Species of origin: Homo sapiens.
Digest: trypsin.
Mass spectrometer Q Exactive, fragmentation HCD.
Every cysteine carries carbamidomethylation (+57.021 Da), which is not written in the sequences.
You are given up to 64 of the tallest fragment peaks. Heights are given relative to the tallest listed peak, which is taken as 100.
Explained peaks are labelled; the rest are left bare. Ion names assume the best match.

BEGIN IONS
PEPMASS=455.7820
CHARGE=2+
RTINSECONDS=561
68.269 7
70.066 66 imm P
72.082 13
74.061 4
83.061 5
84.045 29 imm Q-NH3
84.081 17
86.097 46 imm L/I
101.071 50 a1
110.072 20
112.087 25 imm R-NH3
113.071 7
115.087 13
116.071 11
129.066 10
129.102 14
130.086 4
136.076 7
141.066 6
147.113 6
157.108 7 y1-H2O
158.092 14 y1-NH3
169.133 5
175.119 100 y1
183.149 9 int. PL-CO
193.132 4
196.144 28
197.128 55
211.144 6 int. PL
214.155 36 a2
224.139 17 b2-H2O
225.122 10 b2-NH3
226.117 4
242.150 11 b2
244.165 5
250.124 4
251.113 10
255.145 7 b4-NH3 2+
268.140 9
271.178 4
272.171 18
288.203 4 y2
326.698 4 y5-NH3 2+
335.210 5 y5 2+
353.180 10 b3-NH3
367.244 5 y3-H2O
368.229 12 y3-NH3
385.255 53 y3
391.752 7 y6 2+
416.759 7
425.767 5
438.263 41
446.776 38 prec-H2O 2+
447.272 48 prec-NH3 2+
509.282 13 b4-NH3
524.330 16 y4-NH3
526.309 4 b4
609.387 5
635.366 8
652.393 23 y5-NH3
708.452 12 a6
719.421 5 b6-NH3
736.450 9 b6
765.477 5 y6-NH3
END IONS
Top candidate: QLQRPLR [99%]
Error: -1.5 ppm | Share of listed intensity explained: 66% | Bonds covered: 5 of 6 | Source protein: Endosialin (CD248, Q9HCU0) | Neutral mass: 909.549 Da